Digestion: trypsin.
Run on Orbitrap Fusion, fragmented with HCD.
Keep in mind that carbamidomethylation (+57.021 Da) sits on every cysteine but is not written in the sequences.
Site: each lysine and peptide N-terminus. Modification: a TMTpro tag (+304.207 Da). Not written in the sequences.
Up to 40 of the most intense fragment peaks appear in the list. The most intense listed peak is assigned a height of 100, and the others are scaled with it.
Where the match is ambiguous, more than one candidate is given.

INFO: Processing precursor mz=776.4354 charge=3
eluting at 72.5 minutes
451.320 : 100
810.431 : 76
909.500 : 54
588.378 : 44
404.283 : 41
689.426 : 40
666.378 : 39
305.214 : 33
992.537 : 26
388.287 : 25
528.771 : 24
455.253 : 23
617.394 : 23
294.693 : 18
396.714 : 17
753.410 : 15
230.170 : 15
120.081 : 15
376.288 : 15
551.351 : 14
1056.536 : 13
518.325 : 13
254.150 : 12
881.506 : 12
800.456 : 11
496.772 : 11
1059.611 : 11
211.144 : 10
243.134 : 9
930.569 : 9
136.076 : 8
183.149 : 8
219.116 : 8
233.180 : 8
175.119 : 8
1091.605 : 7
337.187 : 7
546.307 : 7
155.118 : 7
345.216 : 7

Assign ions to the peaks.
451.320 -> y1 | 810.431 -> b5 | 909.500 -> b6 | 588.378 -> y2 | 404.283 -> b1 | 689.426 -> y3 | 666.378 -> b3 | 305.214 -> intact tag | 992.537 -> b7-CH4SO | 294.693 -> y2 2+ | 753.410 -> b4 | 120.081 -> F immonium | 376.288 -> a1 | 551.351 -> b2 | 1056.536 -> b7 | 881.506 -> a6 | 800.456 -> y4-NH3 | 1059.611 -> y6 | 243.134 -> int(IE) | 930.569 -> y5 | 1091.605 -> b8-CH4SO | 345.216 -> y3 2+

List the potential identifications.
VFDSGVM[Oxidation]VIELQTHK [99%]